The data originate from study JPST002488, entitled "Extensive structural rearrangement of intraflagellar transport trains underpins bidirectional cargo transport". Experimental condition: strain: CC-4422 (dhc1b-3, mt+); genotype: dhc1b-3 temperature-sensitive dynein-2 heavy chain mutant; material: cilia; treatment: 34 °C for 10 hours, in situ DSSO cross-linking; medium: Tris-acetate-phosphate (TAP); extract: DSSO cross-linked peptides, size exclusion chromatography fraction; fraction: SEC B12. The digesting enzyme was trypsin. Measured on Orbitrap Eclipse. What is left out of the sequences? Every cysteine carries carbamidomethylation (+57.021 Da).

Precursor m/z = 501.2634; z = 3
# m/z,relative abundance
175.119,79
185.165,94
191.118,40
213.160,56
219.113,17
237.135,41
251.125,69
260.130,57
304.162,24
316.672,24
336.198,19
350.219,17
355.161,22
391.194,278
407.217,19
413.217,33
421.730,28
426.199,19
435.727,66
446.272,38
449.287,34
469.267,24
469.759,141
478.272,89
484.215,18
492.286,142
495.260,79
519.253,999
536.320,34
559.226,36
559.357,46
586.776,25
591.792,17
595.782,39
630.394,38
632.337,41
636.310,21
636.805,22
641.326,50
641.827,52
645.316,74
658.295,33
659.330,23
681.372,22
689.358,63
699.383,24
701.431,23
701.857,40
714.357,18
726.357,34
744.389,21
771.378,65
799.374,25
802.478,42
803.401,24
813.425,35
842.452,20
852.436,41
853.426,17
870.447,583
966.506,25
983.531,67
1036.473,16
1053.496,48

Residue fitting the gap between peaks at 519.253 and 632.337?
Taking the difference yields 113.084, in agreement with leucine or isoleucine (L/I), residue mass 113.084.

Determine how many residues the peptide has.
Length: 13 residues.

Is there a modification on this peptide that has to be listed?
No, there is none to report.

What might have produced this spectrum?
VLVHSYNGIQSER, probability 0.99

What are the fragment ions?
y4: 519.253
b8: 870.447
y3: 391.194
a2: 185.165
y1: 175.119
p-H2O 3+: 495.260
y11 2+: 645.316
y4-H2O 2+: 251.125
b9: 983.531
b8 2+: 435.727
y6: 689.358
y4 2+: 260.130
b2: 213.160
y9: 1053.496
VH internal: 237.135
b8-H2O: 852.436
y5: 632.337
y12 2+: 701.857
y10 2+: 595.782
b7: 813.425
b5: 536.320
b4: 449.287
NGIQ internal: 413.217
y10-H2O 2+: 586.776
b9-NH3: 966.506
y7: 803.401
b6: 699.383
y2: 304.162
y5 2+: 316.672
y11-NH3 2+: 636.805
b6-H2O: 681.372
y11-H2O 2+: 636.310
a8: 842.452
b7 2+: 407.217
LVH internal: 350.219
b8-NH3: 853.426
y9-NH3: 1036.473

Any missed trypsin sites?
None present.